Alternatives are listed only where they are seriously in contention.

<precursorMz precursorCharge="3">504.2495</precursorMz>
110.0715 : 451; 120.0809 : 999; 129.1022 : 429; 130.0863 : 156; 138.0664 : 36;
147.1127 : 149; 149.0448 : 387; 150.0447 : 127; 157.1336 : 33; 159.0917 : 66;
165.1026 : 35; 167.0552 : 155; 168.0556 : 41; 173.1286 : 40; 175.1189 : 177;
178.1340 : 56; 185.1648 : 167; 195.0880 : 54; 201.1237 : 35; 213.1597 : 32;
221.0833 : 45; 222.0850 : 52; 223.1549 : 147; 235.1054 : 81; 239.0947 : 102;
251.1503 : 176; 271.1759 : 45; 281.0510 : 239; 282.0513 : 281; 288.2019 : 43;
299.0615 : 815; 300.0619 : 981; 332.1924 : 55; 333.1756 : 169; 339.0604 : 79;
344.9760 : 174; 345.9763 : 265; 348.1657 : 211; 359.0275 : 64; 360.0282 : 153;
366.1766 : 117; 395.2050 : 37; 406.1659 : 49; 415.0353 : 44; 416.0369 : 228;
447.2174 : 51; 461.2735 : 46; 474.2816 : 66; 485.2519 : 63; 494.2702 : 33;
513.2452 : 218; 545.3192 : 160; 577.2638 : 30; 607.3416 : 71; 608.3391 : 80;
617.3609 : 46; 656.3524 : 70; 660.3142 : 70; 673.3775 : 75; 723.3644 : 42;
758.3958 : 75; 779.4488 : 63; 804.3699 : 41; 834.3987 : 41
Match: HLDFFQDFKGEK
P(correct): 99%
Modified residues: none | Monoisotopic mass: 1509.7252 Da | Precursor mass error: +1.0 ppm | Explained intensity: 37% | Backbone bonds with an ion: 9 of 11 | Source protein: Precorrin-6Y C5,15-methyltransferase (Decarboxylating), CbiT subunit (cbiT, A0A0B6AKI4) | Protein positions: 36-47 | Species: Priestia megaterium
Assigned peaks:
mz,ion
147.1127,y1
333.1756,y3
461.2735,y4
608.3391,y5
723.3644,y6
251.1503,b2
366.1766,b3
513.2452,b4
660.3142,b5
129.1022,y1-18
130.0863,y1-17
834.3987,y7-17
348.1657,b3-18
223.1549,a2
485.2519,a4
110.0715,imm H
120.0809,imm F

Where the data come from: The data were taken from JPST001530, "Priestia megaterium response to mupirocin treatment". The sample was taken from Priestia megaterium NBRC 15308 = ATCC 14581. Sample details: strain: NBRC 15308 (ATCC 14581). The proteins underwent trypsin digestion. Spectra from Q Exactive.